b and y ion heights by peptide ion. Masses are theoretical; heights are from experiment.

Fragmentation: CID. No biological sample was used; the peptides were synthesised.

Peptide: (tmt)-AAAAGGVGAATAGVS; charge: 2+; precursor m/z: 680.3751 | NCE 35
443.282 = 1 <b3>
505.262 = 3 <y6>
514.319 = 4 <b4>
571.340 = 3 <b5>
576.299 = 1 <y7>
628.362 = 100 <b6>
633.320 = 2 <y8>
727.430 = 3 <b7>
784.451 = 1 <b8>
855.489 = 2 <b9>
926.526 = 3 <b10>
1027.573 = 1 <b11>

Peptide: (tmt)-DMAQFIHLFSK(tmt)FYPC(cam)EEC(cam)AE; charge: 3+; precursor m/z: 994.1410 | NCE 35
345.197 = 1 <b1>
536.776 = 9 <b7 2+>
593.318 = 5 <b8 2+>
666.852 = 3 <b9 2+>
675.333 = 4 <b4>
710.368 = 1 <b10 2+>
822.402 = 7 <b5>
824.863 = 1 <y11 2+>
888.997 = 19 <b11 2+>
894.297 = 33 <y7>
935.486 = 11 <b6>
962.531 = 35 <b12 2+>
1023.469 = 2 <y14 2+>
1044.063 = 100 <b13 2+>
1057.360 = 8 <y8>
1072.545 = 2 <b7>
1153.545 = 2 <y16 2+>
1172.605 = 1 <b15 2+>
1185.629 = 2 <b8>
1204.429 = 3 <y9>
1237.126 = 5 <b16 2+>
1301.647 = 3 <b17 2+>
1318.613 = 1 <y19 2+>
1332.697 = 1 <b9>
1561.686 = 1 <y10>
1648.719 = 2 <y11>
1795.787 = 2 <y12>
1908.871 = 1 <y13>

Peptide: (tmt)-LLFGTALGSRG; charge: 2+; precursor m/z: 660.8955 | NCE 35
232.140 = 1 <y2>
319.172 = 2 <y3>
343.254 = 71 <b1>
359.696 = 7 <y8 2+>
376.194 = 7 <y4>
433.230 = 2 <y9 2+>
456.338 = 68 <b2>
489.278 = 9 <y5>
560.315 = 11 <y6>
603.407 = 38 <b3>
623.379 = 69 <b10 2+>
718.384 = 55 <y8>
761.476 = 21 <b5>
832.513 = 40 <b6>
865.453 = 92 <y9>
945.597 = 33 <b7>
978.537 = 100 <y10>
1002.619 = 12 <b8>
1089.651 = 7 <b9>

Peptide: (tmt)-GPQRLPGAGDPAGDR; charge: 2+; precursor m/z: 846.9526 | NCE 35
515.257 = 78 <y5>
589.828 = 7 <b10 2+>
668.404 = 1 <b4>
759.897 = 12 <b14 2+>
781.488 = 2 <b5>
815.364 = 2 <y9>
912.417 = 2 <y10>
1178.648 = 100 <b10>
1518.786 = 12 <b14>

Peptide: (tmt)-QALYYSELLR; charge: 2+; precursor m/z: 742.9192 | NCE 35
288.203 = 3 <y2>
358.229 = 72 <b1>
401.287 = 60 <y3>
429.266 = 67 <b2>
472.248 = 2 <y7 2+>
528.790 = 2 <y8 2+>
530.330 = 10 <y4>
542.350 = 78 <b3>
617.362 = 20 <y5>
705.413 = 93 <b4>
780.425 = 50 <y6>
868.477 = 50 <b5>
943.488 = 88 <y7>
955.509 = 22 <b6>
1056.572 = 72 <y8>
1084.551 = 92 <b7>
1127.609 = 100 <y9>
1197.635 = 53 <b8>
1310.719 = 33 <b9>

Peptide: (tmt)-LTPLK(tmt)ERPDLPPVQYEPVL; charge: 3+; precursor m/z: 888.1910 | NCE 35
328.223 = 4 <y3>
754.964 = 25 <b9 2+>
811.506 = 42 <b10 2+>
860.032 = 2 <b11 2+>
944.509 = 2 <y8>
958.093 = 8 <b13 2+>
1022.122 = 17 <b14 2+>
1041.562 = 4 <y9>
1103.654 = 12 <b15 2+>
1154.646 = 8 <y10>
1160.659 = 2 <y18 2+>
1168.175 = 100 <b16 2+>
1508.920 = 2 <b9>

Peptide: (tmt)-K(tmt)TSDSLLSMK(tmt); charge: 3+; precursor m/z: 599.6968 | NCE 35
294.218 = 1 <b1 2+>
344.742 = 7 <b2 2+>
376.276 = 24 <y1>
388.258 = 4 <b3 2+>
445.771 = 100 <b4 2+>
454.278 = 1 <y6 2+>
489.287 = 45 <b5 2+>
507.316 = 17 <y2>
545.829 = 74 <b6 2+>
587.428 = 5 <b1>
602.371 = 4 <b7 2+>
645.887 = 27 <b8 2+>
707.432 = 23 <y4>
711.407 = 6 <b9 2+>
775.508 = 3 <b3>
820.516 = 83 <y5>
890.535 = 3 <b4>
907.548 = 38 <y6>
977.567 = 2 <b5>
1022.575 = 2 <y7>
1090.651 = 3 <b6>
1203.735 = 2 <b7>

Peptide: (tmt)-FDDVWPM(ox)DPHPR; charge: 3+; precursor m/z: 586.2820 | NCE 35
253.645 = 11 <y4 2+>
272.172 = 9 <y2>
409.231 = 2 <y3>
433.203 = 100 <y7 2+>
492.266 = 2 <b2>
506.283 = 22 <y4>
526.243 = 13 <y8 2+>
607.292 = 10 <b3>
621.310 = 4 <y5>
633.290 = 1 <y10 2+>
706.361 = 55 <b4>
743.337 = 8 <b10 2+>
768.346 = 5 <y6>
865.398 = 46 <y7>
892.440 = 44 <b5>
1251.555 = 4 <b8>

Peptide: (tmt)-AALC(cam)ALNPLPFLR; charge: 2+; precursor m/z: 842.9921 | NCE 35
288.203 = 2 <y2>
301.207 = 25 <b1>
371.734 = 4 <y6 2+>
372.244 = 36 <b2>
435.271 = 3 <y3>
485.328 = 39 <b3>
520.816 = 9 <y9 2+>
532.324 = 56 <y4>
600.832 = 2 <y10 2+>
645.408 = 40 <y5>
657.374 = 1 <y11 2+>
692.892 = 1 <y12 2+>
716.396 = 57 <b5>
742.461 = 100 <y6>

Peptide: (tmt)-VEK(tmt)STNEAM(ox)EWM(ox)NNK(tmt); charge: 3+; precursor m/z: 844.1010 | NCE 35
376.276 = 20 <y1>
490.319 = 20 <y2>
559.335 = 20 <b6 2+>
604.362 = 60 <y3>
623.856 = 60 <b7 2+>
659.374 = 80 <b8 2+>
732.892 = 40 <b9 2+>
751.397 = 40 <y4>
797.413 = 100 <b10 2+>
858.382 = 20 <y12 2+>
890.453 = 60 <b11 2+>
937.476 = 40 <y5>
963.971 = 20 <b12 2+>

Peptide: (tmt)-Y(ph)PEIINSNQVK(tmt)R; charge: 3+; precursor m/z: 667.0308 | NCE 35
316.226 = 2 <y3 2+>
380.256 = 2 <y4 2+>
437.277 = 4 <y5 2+>
473.200 = 31 <b1>
480.793 = 25 <y6 2+>
532.377 = 2 <y2>
537.815 = 9 <y7 2+>
570.253 = 1 <b2>
594.357 = 12 <y8 2+>
631.445 = 6 <y3>
650.899 = 34 <y9 2+>
699.295 = 19 <b3>
715.420 = 3 <y10 2+>
759.504 = 1 <y4>
763.946 = 100 <y11 2+>
812.379 = 24 <b4>
873.547 = 28 <y5>
912.987 = 32 <b11 2+>
925.463 = 16 <b5>
960.579 = 3 <y6>
1039.506 = 6 <b6>
1074.622 = 4 <y7>
1187.706 = 2 <y8>
1240.581 = 1 <b8>
1368.640 = 1 <b9>

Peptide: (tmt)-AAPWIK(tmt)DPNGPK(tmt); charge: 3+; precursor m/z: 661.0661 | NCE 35
301.207 = 3 <b1>
372.244 = 4 <b2>
376.276 = 1 <y1>
473.328 = 2 <y2>
530.350 = 4 <y3>
563.363 = 6 <b6 2+>
607.369 = 3 <y7 2+>
620.876 = 100 <b7 2+>
726.424 = 2 <b9 2+>
741.446 = 36 <y5>
754.935 = 1 <b10 2+>
805.477 = 10 <y10 2+>
840.995 = 4 <y11 2+>
856.473 = 1 <y6>
1240.745 = 1 <b7>